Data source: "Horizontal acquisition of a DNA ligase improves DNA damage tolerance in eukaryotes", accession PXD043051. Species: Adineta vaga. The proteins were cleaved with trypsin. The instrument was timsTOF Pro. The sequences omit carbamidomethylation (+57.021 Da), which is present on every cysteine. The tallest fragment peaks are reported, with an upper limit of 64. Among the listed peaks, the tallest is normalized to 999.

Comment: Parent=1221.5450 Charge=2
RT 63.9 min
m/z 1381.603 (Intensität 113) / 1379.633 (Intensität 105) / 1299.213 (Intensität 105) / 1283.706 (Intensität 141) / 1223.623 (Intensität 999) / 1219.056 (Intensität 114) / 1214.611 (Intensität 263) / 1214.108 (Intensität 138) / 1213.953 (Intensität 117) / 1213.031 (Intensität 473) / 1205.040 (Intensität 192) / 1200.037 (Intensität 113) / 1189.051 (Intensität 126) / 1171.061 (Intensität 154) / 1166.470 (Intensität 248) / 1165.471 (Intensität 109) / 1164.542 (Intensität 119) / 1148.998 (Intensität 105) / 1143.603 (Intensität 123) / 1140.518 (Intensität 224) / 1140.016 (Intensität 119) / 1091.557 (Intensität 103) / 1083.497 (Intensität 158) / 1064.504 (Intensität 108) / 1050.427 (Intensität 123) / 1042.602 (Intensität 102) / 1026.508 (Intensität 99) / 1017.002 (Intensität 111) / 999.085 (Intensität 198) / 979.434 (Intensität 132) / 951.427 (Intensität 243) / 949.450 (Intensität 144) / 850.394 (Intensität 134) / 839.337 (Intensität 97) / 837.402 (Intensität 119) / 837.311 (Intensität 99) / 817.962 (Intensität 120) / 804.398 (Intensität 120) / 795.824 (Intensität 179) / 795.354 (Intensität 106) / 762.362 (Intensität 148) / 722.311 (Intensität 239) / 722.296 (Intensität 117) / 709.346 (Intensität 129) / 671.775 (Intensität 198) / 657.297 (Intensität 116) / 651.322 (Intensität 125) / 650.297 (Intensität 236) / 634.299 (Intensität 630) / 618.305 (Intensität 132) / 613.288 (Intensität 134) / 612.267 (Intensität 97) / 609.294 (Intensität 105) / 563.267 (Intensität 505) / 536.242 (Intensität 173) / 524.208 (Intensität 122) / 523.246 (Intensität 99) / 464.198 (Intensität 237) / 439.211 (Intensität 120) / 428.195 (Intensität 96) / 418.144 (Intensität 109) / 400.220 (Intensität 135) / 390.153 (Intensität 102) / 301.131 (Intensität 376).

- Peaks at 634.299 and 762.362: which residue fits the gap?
  A gap of 128.063 fits glutamine (Q), residue mass 128.059.

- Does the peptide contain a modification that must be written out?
  No, there is none to report.

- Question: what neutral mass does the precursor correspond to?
  Using (m/z − 1.00728) × 2, the mass is 2441.075 Da.

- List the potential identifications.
  YHYVAQGMLTIDNVDDAEEMK
Estimated confidence: 0.99

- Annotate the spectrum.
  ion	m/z
b2	301.13
b3	464.20
y4	536.24
b4	563.27
b5	634.30
y6	722.30
b6	762.36
y9	1050.43
y20++	1140.02
y20++ iso1	1140.52
b10	1164.54
y10	1165.47
parent-NH3++	1213.03

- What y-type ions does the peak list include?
  y4, y6, y9, y10 and y20.

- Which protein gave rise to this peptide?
  Myosin heavy chain (EDS130_LOCUS11407, A0A814BX04, Adineta ricciae), residues 314 to 334 (shared; other genes: 9).